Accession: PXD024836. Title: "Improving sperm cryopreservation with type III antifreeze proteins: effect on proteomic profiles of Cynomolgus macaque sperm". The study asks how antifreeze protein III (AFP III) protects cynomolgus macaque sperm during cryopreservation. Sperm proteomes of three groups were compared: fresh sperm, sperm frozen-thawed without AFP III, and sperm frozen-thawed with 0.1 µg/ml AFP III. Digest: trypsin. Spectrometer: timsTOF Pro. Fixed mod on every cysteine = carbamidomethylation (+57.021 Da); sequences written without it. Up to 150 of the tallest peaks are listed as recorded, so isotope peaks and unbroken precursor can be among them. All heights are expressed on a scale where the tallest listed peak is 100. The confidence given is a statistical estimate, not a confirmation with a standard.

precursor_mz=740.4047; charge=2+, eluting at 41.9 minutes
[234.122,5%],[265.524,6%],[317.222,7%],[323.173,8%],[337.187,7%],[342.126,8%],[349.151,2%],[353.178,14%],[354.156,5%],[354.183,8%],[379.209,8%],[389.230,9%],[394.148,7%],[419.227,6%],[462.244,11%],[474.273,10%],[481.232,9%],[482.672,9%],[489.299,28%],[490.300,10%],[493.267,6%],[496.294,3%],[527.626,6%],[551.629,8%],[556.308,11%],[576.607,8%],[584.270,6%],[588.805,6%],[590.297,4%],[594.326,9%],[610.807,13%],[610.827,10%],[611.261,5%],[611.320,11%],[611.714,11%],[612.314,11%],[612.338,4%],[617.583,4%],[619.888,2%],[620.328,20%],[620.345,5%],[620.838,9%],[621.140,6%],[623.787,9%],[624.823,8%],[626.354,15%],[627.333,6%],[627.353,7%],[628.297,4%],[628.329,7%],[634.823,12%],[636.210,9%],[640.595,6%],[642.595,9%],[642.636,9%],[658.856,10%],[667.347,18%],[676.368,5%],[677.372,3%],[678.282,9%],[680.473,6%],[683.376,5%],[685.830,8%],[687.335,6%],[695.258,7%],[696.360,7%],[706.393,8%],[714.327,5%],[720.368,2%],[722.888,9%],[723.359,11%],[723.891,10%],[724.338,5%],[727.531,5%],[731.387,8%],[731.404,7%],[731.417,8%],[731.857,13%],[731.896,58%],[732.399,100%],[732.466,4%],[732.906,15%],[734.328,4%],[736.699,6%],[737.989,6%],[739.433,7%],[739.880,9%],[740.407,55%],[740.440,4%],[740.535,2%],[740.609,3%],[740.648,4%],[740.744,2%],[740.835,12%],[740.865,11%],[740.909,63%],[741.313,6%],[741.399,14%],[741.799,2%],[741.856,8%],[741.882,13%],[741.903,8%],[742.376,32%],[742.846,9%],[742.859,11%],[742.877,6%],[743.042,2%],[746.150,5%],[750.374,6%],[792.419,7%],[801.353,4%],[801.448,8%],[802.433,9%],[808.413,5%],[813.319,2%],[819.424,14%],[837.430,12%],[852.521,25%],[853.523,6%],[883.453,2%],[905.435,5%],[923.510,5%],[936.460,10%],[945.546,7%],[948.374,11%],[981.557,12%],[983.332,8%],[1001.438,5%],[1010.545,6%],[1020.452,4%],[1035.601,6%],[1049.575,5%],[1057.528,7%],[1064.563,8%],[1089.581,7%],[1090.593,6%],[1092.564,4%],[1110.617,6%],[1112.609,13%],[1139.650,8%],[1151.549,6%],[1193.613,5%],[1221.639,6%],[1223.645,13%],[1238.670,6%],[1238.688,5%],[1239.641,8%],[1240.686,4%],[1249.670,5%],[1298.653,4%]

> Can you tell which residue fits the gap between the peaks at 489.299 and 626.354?
Peak-to-peak difference 137.055; matches histidine (H), residue mass 137.059.

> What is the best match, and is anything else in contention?
QLQEELLHTQLK (0.99)

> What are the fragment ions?
ion	m/z
b3-17	353.178
b4-18	481.232
y4	489.299
y4+i	490.300
b10^2	610.827
b5-17	611.261
y10-17^2	611.320
y5	626.354
y5+i	627.353
b5	628.297
b11-17^2	658.856
b11^2	667.347
y11^2	676.368
b6-18	723.359
b6-17	724.338
p-18^2	731.404
p-17^2	731.896
p-17^2+i	732.399
p-17^2+2i	732.906
p^2	740.407
b7-17	837.430
y7	852.521
y7+i	853.523
y8	981.557
a9	1064.563
b9	1092.564
y9	1110.617
y10-17	1221.639
y10	1238.670